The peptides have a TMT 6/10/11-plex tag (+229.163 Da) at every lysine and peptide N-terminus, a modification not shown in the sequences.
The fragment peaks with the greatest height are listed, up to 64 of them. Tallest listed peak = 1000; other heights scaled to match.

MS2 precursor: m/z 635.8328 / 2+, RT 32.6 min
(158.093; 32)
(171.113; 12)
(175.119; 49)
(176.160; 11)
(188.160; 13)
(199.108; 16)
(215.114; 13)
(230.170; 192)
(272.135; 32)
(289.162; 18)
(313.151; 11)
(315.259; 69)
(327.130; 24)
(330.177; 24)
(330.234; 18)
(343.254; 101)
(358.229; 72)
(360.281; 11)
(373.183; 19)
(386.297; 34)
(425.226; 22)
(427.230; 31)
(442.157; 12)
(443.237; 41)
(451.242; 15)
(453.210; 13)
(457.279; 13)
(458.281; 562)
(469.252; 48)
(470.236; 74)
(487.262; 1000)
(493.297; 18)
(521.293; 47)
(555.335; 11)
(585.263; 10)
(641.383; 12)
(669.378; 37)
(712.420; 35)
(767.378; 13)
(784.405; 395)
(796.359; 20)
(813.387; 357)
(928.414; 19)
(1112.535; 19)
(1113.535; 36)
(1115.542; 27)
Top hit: LDPNDPTGGR [0.99]
Modifications: only the fixed ones
Elemental formula: C50[13C]4H88N15[15N]O19
Monoisotopic mass: 1269.6516 Da
Explained intensity: 86%
Backbone bonds with an ion: 7 of 9
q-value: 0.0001
Protein: Crossveinless d (cv-d, Q9VF24)
Organism: Drosophila melanogaster
Order not shown by the fragments: P6-T7
Peak annotations: 175.119 [y(1) +R], 289.162 [y(3) +GG], 487.262 [y(5) +PT], 813.387 [y(8) +PND], 928.414 [y(9) +D], 343.254 [b(1) +L], 458.281 [b(2) +D], 555.335 [b(3) +P], 669.378 [b(4) +N], 784.405 [b(5) +D], 158.093 [y(1)-NH3], 215.114 [y(2)-NH3], 272.135 [y(3)-NH3], 373.183 [y(4)-NH3], 469.252 [y(5)-H2O], 470.236 [y(5)-NH3], 585.263 [y(6)-NH3], 796.359 [y(8)-NH3], 767.378 [b(5)-NH3], 315.259 [a(1)], 641.383 [a(4)], 171.113 [int(PT-CO)], 199.108 [int(PT)], 313.151 [int(PTGG)], 327.130 [int(DPN)], 442.157 [int(DPND)], 230.170 [cleaved tag]

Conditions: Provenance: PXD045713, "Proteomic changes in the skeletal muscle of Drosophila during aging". Species of origin: Drosophila melanogaster. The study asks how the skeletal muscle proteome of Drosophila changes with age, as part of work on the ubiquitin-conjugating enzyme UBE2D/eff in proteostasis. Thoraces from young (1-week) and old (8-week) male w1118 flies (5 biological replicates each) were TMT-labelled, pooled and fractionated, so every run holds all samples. Conditions of this sample: run type: fraction series; strain: w1118; material: thorax (skeletal muscle), male; mixed conditions: age 1 week and 8 weeks; fraction: 6. Proteolytic enzyme: trypsin. Instrument: Orbitrap Fusion, HCD.